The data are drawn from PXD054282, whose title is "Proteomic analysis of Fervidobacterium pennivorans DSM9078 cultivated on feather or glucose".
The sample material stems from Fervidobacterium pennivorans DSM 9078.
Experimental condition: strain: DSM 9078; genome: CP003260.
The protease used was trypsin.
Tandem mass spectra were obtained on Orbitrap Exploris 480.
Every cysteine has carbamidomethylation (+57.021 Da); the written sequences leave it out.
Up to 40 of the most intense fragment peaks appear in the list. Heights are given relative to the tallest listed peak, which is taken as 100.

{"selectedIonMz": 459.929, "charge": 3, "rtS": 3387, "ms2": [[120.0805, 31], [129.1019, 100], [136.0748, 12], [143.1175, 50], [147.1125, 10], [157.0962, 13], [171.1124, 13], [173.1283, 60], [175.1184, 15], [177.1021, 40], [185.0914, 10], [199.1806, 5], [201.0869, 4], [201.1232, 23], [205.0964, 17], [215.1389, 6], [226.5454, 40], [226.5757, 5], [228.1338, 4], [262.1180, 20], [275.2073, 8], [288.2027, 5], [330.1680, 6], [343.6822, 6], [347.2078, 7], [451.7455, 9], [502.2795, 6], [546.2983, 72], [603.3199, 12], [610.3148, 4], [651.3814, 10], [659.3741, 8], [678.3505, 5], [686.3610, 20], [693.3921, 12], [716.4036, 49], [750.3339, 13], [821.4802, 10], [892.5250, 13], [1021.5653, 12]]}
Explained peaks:
* 129.10 = a2
* 136.07 = imm(Y)
* 147.11 = y1
* 157.10 = b2
* 275.21 = y2
* 330.17 = SLE internal
* 502.28 = y9-H2O++
* 610.31 = b7-H2O
* 651.38 = y5
* 821.48 = y7
* 892.53 = y8
* 1021.57 = y9
Putative IDs:
#1 GVSLEAAVNYVKK	0.99
Formula: C62H104N16O19
Monoisotopic mass: 1376.7664 Da
Explained intensity: 27%
Cleavages seen: 7 of 12
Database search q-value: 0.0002
Taxon: Fervidobacterium pennivorans
Neutral mass: 1376.765 Da